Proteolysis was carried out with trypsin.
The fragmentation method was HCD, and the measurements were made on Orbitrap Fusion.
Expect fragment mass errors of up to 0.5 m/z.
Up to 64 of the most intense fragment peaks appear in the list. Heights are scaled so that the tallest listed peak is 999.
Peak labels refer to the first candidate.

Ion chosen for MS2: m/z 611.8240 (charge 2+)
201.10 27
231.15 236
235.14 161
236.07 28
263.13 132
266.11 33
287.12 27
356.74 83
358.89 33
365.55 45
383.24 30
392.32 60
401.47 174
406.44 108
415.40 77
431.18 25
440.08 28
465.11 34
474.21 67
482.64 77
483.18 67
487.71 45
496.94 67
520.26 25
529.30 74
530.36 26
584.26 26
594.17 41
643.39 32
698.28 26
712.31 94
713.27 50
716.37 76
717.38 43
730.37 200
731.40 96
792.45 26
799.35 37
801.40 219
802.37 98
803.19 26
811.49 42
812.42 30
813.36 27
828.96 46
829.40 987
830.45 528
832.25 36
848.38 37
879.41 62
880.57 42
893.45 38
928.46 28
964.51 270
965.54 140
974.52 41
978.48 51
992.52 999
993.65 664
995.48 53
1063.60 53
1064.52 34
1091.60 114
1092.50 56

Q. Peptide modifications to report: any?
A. Negative.

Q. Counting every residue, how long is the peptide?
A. Residue count: 12.

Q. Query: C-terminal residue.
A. Leucine or isoleucine [L/I].

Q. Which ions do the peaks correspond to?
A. 231.15 (y(2) +VL) | 201.10 (b(2) +IS) | 529.30 (b(5) +RGD) | 643.39 (b(7) +GG) | 730.37 (b(8) +S) | 829.40 (b(9) +V) | 992.52 (b(10) +Y) | 1091.60 (b(11) +V) | 848.38 (y(9)-H2O) | 712.31 (b(8)-H2O) | 356.74 (b(8)-H2O²⁺) | 811.49 (b(9)-H2O) | 974.52 (b(10)-H2O) | 801.40 (a(9)) | 964.51 (a(10)) | 1063.60 (a(11)) | 530.36 (b(5) isotope) | 731.40 (b(8) isotope) | 830.45 (b(9) isotope) | 993.65 (b(10) isotope)

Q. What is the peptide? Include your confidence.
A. ISRGDGGSVYVL 99%

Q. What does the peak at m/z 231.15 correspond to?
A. It is y(2) at m/z 231.15: the last 2 residues (VL), charge 1+.

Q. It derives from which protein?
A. Probable plastid-lipid-associated protein 1, chloroplastic (PAP1, O81439), residues 297 to 308; it is shared, with other genes numbering 2.